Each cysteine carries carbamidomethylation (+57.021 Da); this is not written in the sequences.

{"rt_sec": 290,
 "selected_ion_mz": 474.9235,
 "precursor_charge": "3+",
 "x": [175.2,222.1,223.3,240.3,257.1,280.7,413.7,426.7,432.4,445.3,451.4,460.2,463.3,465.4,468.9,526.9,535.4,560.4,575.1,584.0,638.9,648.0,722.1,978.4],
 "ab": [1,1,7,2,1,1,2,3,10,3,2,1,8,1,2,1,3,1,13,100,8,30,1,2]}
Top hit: KKPDKHEDNRR
ID confidence: confident
Formula: C58H99N23O19
Calculated mass: 1421.7488 Da
Explained intensity: 85%
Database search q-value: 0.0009
Species: Homo sapiens
Precursor neutral mass: 1421.749 Da
Residues whose order the peaks leave open: D4-D8, N9-R11
Explained peaks: y9(2+) 584.0, y10(2+) 648.0, y9-18(2+) 575.1, b7(2+) or y10(3+) 432.4, y10-18(2+) 638.9, y3(2+) 223.3, y8(2+) 535.4, y3 445.3

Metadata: Organism(s): Homo sapiens. Conditions of this sample: material: cultured cells; health: colorectal cancer; mixed cell lines: SW480 (non-metastatic) and SW620 (metastatic). Enzyme used for proteolysis: trypsin. For these measurements the instrument was LTQ Orbitrap Velos. The fragment scans are low resolution (about ±0.5 m/z).